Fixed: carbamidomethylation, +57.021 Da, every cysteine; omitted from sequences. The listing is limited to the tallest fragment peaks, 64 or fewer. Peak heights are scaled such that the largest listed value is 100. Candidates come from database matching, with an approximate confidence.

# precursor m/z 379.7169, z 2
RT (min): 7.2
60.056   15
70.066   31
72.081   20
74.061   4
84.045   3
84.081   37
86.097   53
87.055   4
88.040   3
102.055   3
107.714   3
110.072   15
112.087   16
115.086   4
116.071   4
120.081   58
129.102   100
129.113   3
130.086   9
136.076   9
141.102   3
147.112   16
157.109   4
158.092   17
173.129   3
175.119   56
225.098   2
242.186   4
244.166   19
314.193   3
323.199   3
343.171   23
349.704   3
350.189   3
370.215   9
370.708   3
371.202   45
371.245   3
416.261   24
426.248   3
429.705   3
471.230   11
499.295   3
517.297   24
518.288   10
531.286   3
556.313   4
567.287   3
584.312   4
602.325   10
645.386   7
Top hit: RADAGLR, probability 0.99
Precursor error: -0.3 ppm | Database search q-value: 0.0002 | Source protein: Protein sprouty (A0A7M7Q9F8) | Protein positions: 325-331 | Organism: Nasonia vitripennis | Neutral mass: 757.419 Da | Residues the ladder does not order: A4-G5
Peak annotations:
m/z 86.097: immonium L/I
m/z 88.040: immonium D
m/z 112.087: immonium R-NH3
m/z 129.113: a1
m/z 157.109: y1-H2O
m/z 158.092: y1-NH3
m/z 175.119: y1
m/z 343.171: b3
m/z 370.708: prec-H2O^2
m/z 371.202: prec-NH3^2
m/z 416.261: y4
m/z 471.230: b5
m/z 531.286: y5
m/z 567.287: b6-NH3
m/z 584.312: b6
m/z 602.325: y6

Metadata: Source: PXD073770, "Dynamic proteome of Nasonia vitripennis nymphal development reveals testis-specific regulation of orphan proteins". The specimen is from Nasonia vitripennis. Enzyme: trypsin. Spectra from Q Exactive HF.